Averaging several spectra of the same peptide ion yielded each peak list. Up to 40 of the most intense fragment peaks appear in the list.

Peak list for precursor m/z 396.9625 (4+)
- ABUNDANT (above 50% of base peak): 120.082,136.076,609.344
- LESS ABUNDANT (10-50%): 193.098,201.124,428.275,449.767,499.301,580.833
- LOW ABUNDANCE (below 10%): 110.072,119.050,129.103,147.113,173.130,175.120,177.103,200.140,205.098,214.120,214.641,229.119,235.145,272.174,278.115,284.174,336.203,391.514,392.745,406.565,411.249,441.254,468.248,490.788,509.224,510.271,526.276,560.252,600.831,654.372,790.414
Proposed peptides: {"FGYGYVNLKDRPR": "99%"}
PTMs: none | Calculated mass: 1583.8209 Da | Backbone bonds with an ion: 10 of 12 | Protein match: NADH-quinone oxidoreductase subunit G (nuoG, P33602) | Position in protein: 268-280 | Organism: Escherichia coli | Stretches of unproven order: F1-G2, K9-D10
Interpreted peaks:
175.120,y1
272.174,y2
428.275,y3
214.641,y3(2+)
336.203,y5(2+)
392.745,y6(2+)
449.767,y7(2+)
499.301,y8(2+)
580.833,y9(2+)
609.344,y10(2+)
406.565,y10(3+)
205.098,b2
411.249,y3-NH3
526.276,y4-NH3
654.372,y5-NH3
441.254,y7-NH3(2+)
490.788,y8-NH3(2+)
600.831,y10-NH3(2+)
177.103,a2
214.120,int(VN)
278.115,int(GYG)
120.082,imm F
136.076,imm Y

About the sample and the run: Taxonomy: Escherichia coli. Fragmentation: HCD.